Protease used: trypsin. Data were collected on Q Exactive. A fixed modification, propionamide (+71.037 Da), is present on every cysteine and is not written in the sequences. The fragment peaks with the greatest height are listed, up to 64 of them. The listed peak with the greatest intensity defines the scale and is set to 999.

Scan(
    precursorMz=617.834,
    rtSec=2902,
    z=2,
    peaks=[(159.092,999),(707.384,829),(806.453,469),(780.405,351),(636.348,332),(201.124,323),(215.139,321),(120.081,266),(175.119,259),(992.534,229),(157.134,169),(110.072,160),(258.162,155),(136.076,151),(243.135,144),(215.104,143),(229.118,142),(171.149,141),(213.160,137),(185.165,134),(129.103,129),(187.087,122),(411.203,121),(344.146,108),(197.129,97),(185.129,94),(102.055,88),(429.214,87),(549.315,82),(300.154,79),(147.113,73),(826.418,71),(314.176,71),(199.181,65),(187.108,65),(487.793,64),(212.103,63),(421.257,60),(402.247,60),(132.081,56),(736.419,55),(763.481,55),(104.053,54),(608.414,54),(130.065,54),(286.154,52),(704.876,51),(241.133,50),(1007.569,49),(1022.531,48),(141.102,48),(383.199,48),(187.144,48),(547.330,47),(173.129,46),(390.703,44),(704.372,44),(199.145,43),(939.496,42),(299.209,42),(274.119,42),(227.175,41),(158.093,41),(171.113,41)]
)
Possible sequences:
  ELWVASFAGVR (confident)
Mods: none
Elemental formula: C58H87N15O15
Theoretical neutral mass: 1233.6506 Da
Matched intensity: 53%
Bonds covered: 7 of 10
Precursor neutral mass: 1233.653 Da
Fragment matches:
| m/z | ion |
|---|---|
| 175.12 | y1 |
| 402.25 | y4 |
| 549.32 | y5 |
| 636.35 | y6 |
| 707.38 | y7 |
| 806.45 | y8 |
| 992.53 | y9 |
| 243.14 | b2 |
| 429.21 | b3 |
| 158.09 | y1-NH3 |
| 411.20 | b3-H2O |
| 102.06 | a1 |
| 215.14 | a2 |
| 171.11 | internal VA |
| 258.16 | internal WV-CO |
| 286.15 | internal WV |
| 120.08 | imm F |
| 159.09 | imm W |